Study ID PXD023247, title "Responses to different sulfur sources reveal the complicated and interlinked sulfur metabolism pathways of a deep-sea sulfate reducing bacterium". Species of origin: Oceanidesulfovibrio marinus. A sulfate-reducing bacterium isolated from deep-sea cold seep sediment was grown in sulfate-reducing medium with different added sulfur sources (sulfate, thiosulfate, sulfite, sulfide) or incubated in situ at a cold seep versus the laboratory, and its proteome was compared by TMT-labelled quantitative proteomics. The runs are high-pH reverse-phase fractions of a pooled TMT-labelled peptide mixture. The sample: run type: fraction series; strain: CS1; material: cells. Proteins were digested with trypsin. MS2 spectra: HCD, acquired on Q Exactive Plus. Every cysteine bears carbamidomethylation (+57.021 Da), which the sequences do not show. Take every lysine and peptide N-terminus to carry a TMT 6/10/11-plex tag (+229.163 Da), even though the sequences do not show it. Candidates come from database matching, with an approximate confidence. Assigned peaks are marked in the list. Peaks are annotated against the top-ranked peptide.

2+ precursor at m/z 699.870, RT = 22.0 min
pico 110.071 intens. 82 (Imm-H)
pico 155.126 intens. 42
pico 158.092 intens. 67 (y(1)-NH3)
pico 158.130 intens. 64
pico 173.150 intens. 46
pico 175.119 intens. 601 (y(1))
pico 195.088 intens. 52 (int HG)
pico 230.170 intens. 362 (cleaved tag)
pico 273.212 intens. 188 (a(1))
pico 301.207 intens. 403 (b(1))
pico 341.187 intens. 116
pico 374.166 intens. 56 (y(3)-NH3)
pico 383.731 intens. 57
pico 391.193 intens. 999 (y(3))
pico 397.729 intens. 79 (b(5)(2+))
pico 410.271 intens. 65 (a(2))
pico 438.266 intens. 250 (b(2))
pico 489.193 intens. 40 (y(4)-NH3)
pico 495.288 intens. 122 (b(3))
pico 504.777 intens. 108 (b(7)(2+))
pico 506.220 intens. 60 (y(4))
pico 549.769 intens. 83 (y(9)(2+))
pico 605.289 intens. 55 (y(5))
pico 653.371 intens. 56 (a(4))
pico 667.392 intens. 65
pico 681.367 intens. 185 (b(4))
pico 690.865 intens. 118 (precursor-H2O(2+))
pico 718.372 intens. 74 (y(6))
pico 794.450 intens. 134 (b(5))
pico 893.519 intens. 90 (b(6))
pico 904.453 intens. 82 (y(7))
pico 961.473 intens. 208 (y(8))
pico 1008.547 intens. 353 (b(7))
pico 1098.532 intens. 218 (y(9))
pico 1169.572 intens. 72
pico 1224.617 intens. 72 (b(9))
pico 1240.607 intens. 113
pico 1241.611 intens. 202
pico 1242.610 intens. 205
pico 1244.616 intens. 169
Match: AHGWIVDSER - 0.99
Elemental formula: C59[13C]4H96N17[15N]O18 | Calculated monoisotopic mass: 1397.7255 Da | Matched intensity: 82% | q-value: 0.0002 | Observed mass: 1397.725 Da